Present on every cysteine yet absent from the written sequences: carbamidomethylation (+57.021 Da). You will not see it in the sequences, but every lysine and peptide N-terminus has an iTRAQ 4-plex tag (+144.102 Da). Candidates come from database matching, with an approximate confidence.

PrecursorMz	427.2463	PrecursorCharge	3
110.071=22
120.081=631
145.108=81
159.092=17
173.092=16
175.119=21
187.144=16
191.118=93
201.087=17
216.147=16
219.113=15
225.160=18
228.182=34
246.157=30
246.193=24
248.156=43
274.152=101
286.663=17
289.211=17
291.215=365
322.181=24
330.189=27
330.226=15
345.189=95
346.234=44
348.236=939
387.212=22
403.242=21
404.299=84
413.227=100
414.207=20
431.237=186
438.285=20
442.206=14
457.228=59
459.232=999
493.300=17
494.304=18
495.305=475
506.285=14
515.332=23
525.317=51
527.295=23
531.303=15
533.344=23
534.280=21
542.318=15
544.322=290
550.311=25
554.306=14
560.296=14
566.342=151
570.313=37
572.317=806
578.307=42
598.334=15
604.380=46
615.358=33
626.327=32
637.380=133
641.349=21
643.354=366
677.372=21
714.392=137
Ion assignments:
| m/z | ion |
|---|---|
| 291.215 | y(1) |
| 348.236 | y(2) |
| 495.305 | y(3) |
| 248.156 | y(3)++ |
| 566.342 | y(4) |
| 637.380 | y(5) |
| 274.152 | b(1) |
| 345.189 | b(2) |
| 459.232 | b(3) |
| 572.317 | b(4) |
| 643.354 | b(5) |
| 714.392 | b(6) |
| 330.226 | y(2)-H2O |
| 442.206 | b(3)-NH3 |
| 554.306 | b(4)-H2O |
| 626.327 | b(5)-NH3 |
| 246.157 | a(1) |
| 431.237 | a(3) |
| 544.322 | a(4) |
| 615.358 | a(5) |
| 191.118 | internal AF-CO |
| 219.113 | internal AF |
| 120.081 | immonium F |
| 145.108 | intact tag |
Candidate: EANLAAAFGK - very strong
Formula: C52[13C]6H94N14[15N]2O16
Monoisotopic mass: 1278.7176 Da
Explained intensity: 85%
Cleavages seen: 9 of 9
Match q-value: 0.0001
Source protein: Dihydrolipoyl dehydrogenase, mitochondrial (Dld, O08749)
Residues: 496-505
Taxon: Mus musculus
Precursor neutral mass: 1278.717 Da
Order taken from the database: none

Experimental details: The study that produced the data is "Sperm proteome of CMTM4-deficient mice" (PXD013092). The sample comes from Mus musculus. Experimental condition: material: sperm; itraq mix: Cmtm4 knockout and wild type. Protein digestion was performed with trypsin. Acquisition instrument: Q Exactive.